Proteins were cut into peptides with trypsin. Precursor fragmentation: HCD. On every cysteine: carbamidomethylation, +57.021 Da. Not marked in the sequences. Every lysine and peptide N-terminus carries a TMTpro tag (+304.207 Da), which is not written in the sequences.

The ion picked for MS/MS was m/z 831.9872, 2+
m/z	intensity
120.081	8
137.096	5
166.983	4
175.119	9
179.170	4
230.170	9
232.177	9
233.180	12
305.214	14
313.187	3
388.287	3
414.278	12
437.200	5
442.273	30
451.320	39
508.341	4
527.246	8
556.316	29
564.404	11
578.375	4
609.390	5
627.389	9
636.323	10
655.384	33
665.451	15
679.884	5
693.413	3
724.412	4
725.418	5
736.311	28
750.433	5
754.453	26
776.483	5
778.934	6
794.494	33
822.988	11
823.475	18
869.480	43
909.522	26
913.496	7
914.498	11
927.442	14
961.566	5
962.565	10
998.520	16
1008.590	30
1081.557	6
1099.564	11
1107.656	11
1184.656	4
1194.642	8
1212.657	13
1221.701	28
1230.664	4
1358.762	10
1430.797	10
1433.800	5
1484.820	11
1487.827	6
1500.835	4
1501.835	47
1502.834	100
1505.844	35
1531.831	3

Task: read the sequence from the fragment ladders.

Precursor record: m/z 831.9872 | charge 2+ | neutral mass 1661.960 Da.

y series, reading in from the C-terminus, initial value water plus a proton (19.018):
y1 451.320: +432.302 = K(+304.21)
y2 564.404: +113.084 = L/I
y3 665.451: +101.047 = T
y4 794.494: +129.043 = E
y5 909.522: +115.028 = D
y6 1008.590: +99.068 = V
y7 1107.656: +99.066 = V
y8 1221.701: +114.045 = N
Step from the last y ion to MH+: 441.27 = H with the terminal +304.21

From the N-terminus, the b series, with one proton (1.007) as its origin:
b1 442.273: +441.266 = H with the terminal +304.21
b2 556.316: +114.043 = N
b3 655.384: +99.068 = V
b4 754.453: +99.069 = V
b5 869.480: +115.027 = D
b6 998.520: +129.040 = E
b7 1099.564: +101.044 = T
b8 1212.657: +113.093 = L/I
The gap from the last b ion to the whole peptide (MH+, less water) is 432.30, which corresponds to K(+304.21)

The matching peptide is HNVVDETLK; 1661.960 Da is its calculated mass. Caveat: nothing in these steps tells L from I.

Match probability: 0.99
What each peak is: y1 +K = 451.320 | y2 +L = 564.404 | y3 +T = 665.451 | y4 +E = 794.494 | y5 +D = 909.522 | y6 +V = 1008.590 | y7 +V = 1107.656 | y8 +N = 1221.701 | b1 +H = 442.273 | b2 +N = 556.316 | b3 +V = 655.384 | b4 +V = 754.453 | b5 +D = 869.480 | b6 +E = 998.520 | b7 +T = 1099.564 | b8 +L = 1212.657 | y4-18 = 776.483 | b7-18 = 1081.557 | b8-18 = 1194.642 | a1 = 414.278 | a3 = 627.389 | a8 = 1184.656 | p-18(2+) = 822.988 | p-17(2+) = 823.475 | internal NVV = 313.187 | cleaved tag = 305.214